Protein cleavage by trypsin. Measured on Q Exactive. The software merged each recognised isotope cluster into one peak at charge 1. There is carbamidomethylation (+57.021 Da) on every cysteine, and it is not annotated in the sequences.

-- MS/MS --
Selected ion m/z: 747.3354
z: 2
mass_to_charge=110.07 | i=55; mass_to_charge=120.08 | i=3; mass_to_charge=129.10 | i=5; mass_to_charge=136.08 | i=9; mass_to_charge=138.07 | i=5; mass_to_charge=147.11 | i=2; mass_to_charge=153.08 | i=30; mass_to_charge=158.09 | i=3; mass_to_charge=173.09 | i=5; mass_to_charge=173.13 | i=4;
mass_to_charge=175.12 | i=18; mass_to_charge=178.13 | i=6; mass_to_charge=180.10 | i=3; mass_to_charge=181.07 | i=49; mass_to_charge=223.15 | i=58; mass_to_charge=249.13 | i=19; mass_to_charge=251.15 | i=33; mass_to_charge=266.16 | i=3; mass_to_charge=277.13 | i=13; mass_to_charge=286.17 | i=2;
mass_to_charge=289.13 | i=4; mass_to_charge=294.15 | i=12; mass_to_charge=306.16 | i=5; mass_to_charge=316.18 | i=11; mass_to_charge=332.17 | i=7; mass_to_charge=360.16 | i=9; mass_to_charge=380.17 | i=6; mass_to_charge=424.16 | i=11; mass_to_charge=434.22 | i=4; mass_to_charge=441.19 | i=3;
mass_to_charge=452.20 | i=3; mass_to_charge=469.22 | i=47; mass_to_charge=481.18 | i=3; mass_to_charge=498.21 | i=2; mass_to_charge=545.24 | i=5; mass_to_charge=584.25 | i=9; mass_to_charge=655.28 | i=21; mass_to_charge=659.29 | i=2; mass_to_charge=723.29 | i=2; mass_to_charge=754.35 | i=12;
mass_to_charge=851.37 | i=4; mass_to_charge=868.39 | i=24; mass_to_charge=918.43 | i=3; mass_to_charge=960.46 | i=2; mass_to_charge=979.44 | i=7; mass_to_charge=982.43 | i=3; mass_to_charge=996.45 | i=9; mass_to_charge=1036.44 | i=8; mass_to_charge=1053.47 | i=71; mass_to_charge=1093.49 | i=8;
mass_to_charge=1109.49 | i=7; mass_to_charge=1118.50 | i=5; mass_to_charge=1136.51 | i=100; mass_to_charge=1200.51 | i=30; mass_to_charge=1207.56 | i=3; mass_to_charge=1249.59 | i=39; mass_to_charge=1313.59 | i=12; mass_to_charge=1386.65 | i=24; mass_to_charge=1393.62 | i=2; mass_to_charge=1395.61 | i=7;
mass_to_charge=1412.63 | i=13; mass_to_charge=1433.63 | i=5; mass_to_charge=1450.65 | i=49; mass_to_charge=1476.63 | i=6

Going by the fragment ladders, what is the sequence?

Precursor neutral mass is 1492.656 Da (m/z 747.3354, charge state 2+).

The y series goes from the C-terminus, and its starting value is water plus a proton (19.018):
y1 175.12: +156.10 = R
y2 306.16: +131.04 = M
y3 469.22: +163.06 = Y
y4 584.25: +115.03 = D
y5 655.28: +71.03 = A
y6 754.35: +99.07 = V
y7 868.39: +114.04 = N
y8 996.45: +128.06 = Q
y9 1053.47: +57.02 = G
y10 1200.51: +147.04 = M(+15.99)
y11 1313.59: +113.08 = L/I
Step from the final y ion to the whole peptide (MH+): 180.07 = H with the terminal +43.01

Take a proton (1.007) as the start and read the b series from the N-terminus:
b1 181.07: +180.06 = H with the terminal +43.01
b2 294.15: +113.08 = L/I
b3 441.19: +147.04 = M(+15.99)
b4 498.21: +57.02 = G

The spectrum is assigned to [+43.0058]-HIM[+15.9949]GQNVADYMR, calculated mass 1492.655 Da. The masses do not tell L from I, so that choice is not read from the ladders.

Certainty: 90%
Fragment annotation:
- 110.07: imm H
- 136.08: imm Y
- 153.08: a1
- 158.09: y1-NH3
- 175.12: y1
- 181.07: b1
- 266.16: a2
- 289.13: y2-NH3
- 294.15: b2
- 306.16: y2
- 434.22: b4-CH4SO
- 441.19: b3
- 452.20: y3-NH3
- 469.22: y3
- 498.21: b4
- 584.25: y4
- 655.28: y5
- 723.29: b6-NH3
- 754.35: y6
- 851.37: y7-NH3
- 868.39: y7
- 996.45: y8
- 1036.44: y9-NH3
- 1053.47: y9
- 1136.51: y10-CH4SO
- 1200.51: y10
- 1249.59: y11-CH4SO
- 1313.59: y11